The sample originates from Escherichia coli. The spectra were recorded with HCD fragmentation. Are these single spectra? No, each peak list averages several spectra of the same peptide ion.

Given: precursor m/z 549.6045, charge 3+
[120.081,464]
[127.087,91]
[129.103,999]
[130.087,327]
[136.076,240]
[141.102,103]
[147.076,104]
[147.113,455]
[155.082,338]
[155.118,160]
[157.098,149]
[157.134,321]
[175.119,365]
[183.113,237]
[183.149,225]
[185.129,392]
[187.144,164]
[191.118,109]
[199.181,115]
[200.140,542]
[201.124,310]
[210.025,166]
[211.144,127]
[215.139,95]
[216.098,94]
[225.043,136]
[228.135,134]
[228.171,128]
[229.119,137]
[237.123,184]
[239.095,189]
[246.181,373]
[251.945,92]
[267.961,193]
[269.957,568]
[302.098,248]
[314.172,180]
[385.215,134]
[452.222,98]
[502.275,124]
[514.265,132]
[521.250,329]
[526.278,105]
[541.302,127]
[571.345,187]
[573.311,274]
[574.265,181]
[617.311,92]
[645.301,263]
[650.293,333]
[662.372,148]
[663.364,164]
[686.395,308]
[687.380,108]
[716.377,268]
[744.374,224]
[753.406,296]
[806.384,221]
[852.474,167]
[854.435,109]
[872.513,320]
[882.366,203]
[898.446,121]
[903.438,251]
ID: IRN[Deamidated]EMVPGVEGGMTR (confident)
Molecular formula: C67H115N21O23S2
Calculated monoisotopic mass: 1645.7916 Da
Backbone bonds with an ion: 8 of 14
From protein: Aconitate hydratase A (acnA, P25516)
Order not shown by the fragments: I1-E4, G11-T14
Fragment ions:
[120.081,464] <unknown>
[127.087,91] <b2-NH3++>
[129.103,999] <unknown>
[130.087,327] <unknown>
[136.076,240] <unknown>
[141.102,103] <unknown>
[147.076,104] <unknown>
[147.113,455] <unknown>
[155.082,338] <unknown>
[155.118,160] <unknown>
[157.098,149] <unknown>
[157.134,321] <unknown>
[175.119,365] <y1+>
[183.113,237] <unknown>
[183.149,225] <unknown>
[185.129,392] <unknown>
[187.144,164] <unknown>
[191.118,109] <unknown>
[199.181,115] <unknown>
[200.140,542] <unknown>
[201.124,310] <unknown>
[210.025,166] <unknown>
[211.144,127] <unknown>
[215.139,95] <unknown>
[216.098,94] <unknown>
[225.043,136] <unknown>
[228.135,134] <unknown>
[228.171,128] <unknown>
[229.119,137] <unknown>
[237.123,184] <unknown>
[239.095,189] <unknown>
[246.181,373] <unknown>
[251.945,92] <unknown>
[267.961,193] <unknown>
[269.957,568] <unknown>
[302.098,248] <unknown>
[314.172,180] <unknown>
[385.215,134] <unknown>
[452.222,98] <y9++>
[502.275,124] <unknown>
[514.265,132] <b4+>
[521.250,329] <y5+>
[526.278,105] <unknown>
[541.302,127] <unknown>
[571.345,187] <unknown>
[573.311,274] <unknown>
[574.265,181] <unknown>
[617.311,92] <a5+>
[645.301,263] <b5+>
[650.293,333] <y6+>
[662.372,148] <unknown>
[663.364,164] <unknown>
[686.395,308] <unknown>
[687.380,108] <unknown>
[716.377,268] <a6+>
[744.374,224] <b6+>
[753.406,296] <unknown>
[806.384,221] <y8+>
[852.474,167] <unknown>
[854.435,109] <unknown>
[872.513,320] <unknown>
[882.366,203] <unknown>
[898.446,121] <b8+>
[903.438,251] <y9+>